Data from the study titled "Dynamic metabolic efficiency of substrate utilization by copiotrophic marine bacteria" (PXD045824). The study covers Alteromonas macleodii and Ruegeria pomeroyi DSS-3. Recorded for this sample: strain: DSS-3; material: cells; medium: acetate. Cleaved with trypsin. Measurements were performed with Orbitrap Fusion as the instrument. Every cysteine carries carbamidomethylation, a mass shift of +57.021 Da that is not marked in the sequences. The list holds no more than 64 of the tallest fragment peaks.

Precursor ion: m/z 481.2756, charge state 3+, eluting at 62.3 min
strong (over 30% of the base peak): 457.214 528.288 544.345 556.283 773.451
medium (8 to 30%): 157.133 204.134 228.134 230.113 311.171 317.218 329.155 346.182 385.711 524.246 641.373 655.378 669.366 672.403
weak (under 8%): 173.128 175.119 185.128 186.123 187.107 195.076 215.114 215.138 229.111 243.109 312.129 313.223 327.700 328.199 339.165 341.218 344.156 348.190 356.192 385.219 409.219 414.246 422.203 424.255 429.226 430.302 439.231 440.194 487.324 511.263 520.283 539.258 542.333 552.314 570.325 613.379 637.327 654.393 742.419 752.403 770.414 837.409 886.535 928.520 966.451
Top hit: RGDQVITQGGLIGK (99%)
Mods: none
Chemical formula: C61H108N20O20
Explained intensity: 78%
Protein: Sec translocon accessory complex subunit YajC (yajC, Q5LR10)
Neutral mass: 1440.805 Da
Marked peaks: 204.134 (y2), 317.218 (y3), 430.302 (y4), 487.324 (y5), 544.345 (y6), 672.403 (y7), 773.451 (y8), 886.535 (y9), 329.155 (b3), 457.214 (b4), 229.111 (b4(2+)), 556.283 (b5), 669.366 (b6), 770.414 (b7), 385.711 (b7(2+)), 186.123 (y2-H2O), 187.107 (y2-NH3), 655.378 (y7-NH3), 312.129 (b3-NH3), 539.258 (b5-NH3), 752.403 (b7-H2O), 528.288 (a5), 641.373 (a6), 742.419 (a7), 215.138 (int IT), 228.134 (int QV), 230.113 (int TQ), 243.109 (int QGG), 341.218 (int QVI), 344.156 (int TQGG), 356.192 (int QGGL)
Another precursor seems to contribute: FDSKEEALDYAR, 3+, precursor 481.90. Ions: 175.119 (y1), 409.219 (y3), 524.246 (y4), 637.327 (y5), 837.409 (y7), 966.451 (y8)